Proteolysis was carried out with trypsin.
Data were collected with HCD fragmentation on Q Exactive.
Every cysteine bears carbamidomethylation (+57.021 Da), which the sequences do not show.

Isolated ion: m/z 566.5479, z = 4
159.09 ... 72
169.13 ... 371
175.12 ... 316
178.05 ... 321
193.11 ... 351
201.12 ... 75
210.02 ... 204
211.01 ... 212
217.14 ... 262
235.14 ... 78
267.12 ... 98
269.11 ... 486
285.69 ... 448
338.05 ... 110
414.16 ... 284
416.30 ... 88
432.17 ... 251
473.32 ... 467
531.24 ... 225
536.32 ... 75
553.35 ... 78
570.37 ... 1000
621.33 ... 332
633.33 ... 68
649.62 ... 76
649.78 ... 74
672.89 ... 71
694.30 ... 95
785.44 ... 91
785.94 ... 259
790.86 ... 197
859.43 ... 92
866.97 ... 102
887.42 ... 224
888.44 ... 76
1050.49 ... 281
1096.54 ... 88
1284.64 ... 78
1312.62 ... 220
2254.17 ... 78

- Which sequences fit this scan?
  HMYVYPEFRDIEIPGKLR (confident)

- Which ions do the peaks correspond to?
  175.12 y1 | 416.30 y3 | 473.32 y4 | 570.37 y5 | 285.69 y5²⁺ | 785.44 y13²⁺ | 866.97 y14²⁺ | 269.11 b2 | 432.17 b3 | 531.24 b4 | 694.30 b5 | 790.86 b12²⁺ | 553.35 y5-NH3 | 414.16 b3-H2O | 887.42 b14-NH3²⁺

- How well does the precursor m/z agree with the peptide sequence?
  The m/z should be 566.5478 in theory, so the error is +0.2 ppm.

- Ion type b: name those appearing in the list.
  b2, b3, b4, b5 and b12.

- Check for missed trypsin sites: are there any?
  The peptide has 2, after R9 and K16.